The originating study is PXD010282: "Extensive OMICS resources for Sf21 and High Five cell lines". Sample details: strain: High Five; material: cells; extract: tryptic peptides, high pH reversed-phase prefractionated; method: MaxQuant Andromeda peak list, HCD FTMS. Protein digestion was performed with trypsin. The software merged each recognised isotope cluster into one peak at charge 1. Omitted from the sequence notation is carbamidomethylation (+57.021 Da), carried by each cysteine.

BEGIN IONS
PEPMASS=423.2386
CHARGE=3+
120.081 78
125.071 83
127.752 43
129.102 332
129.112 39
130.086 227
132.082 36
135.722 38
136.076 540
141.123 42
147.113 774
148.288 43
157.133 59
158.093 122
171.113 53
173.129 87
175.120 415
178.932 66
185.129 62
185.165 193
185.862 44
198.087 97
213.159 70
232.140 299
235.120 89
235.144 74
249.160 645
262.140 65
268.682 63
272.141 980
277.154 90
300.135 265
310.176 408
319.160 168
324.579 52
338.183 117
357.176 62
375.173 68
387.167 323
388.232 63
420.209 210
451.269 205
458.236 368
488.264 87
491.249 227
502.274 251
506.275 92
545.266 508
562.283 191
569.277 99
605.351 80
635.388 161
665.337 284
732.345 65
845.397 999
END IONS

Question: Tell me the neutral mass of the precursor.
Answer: The neutral mass is 1266.694 Da, from (m/z − 1.00728) × 3.

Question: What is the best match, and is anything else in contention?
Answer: VTHLIAAAATGDK
Confidence: 99%
Other candidates: none close

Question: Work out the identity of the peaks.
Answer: 129.102: y1-H2O; 130.086: y1-NH3; 147.113: y1; 173.129: a2; 262.140: y2; 319.160: y3; 338.183: b3; 420.209: y4; 451.269: b4; 491.249: y5; 545.266: y6-NH3; 562.283: y6; 635.388: b6

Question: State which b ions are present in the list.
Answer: b3, b4 and b6.

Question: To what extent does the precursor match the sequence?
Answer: The mass error is +0.6 ppm, as the calculated m/z is 423.2383.